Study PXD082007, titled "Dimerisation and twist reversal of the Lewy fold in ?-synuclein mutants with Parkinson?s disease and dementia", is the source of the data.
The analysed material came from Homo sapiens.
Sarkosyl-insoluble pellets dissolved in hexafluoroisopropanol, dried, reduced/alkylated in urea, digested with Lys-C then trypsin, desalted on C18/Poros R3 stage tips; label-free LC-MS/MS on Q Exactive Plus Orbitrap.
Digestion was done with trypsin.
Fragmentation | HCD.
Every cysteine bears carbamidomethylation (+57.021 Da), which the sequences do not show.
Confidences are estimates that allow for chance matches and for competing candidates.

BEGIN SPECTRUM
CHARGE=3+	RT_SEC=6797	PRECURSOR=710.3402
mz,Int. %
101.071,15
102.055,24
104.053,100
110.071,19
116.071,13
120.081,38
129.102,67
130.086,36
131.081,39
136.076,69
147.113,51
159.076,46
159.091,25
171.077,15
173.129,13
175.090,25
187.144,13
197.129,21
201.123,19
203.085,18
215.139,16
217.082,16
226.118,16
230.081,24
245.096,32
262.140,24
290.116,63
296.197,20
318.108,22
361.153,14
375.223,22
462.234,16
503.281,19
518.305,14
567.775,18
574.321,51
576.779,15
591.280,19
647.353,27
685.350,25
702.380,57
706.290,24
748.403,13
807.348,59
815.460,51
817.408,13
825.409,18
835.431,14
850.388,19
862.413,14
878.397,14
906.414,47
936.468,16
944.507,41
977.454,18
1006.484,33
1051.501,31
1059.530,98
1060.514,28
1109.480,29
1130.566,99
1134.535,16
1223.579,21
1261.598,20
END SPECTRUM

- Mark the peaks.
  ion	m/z
y1 +K	147.113
y3 +WE	462.234
y4 +E	591.280
y6 +TN(+0.98)	807.348
y7 +V	906.414
y8 +A	977.454
b4	518.305
b5 +E	647.353
b6 +T	748.403
b7 +S	835.431
b8 +T	936.468
b9 +D	1051.501
b10++ +T	576.779
b11 +A	1223.579
y1-H2O	129.102
y1-NH3	130.086
y9-H2O	1060.514
b7-H2O	817.408
b10-H2O	1134.535
b10-H2O++	567.775
imm(E)	102.055
imm(F)	120.081
imm(W)	159.091

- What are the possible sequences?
  RTFLETSTDTAVTN(+0.98)EWEK 0.98

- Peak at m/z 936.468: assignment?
  The peak at m/z 936.468 comes from b8, that is, the first 8 residues (RTFLETST), charge 1+.

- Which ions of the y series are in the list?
  y1, y3, y4, y6, y7 and y8.

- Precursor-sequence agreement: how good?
  The calculated m/z is 710.3393, so the error is +1.3 ppm.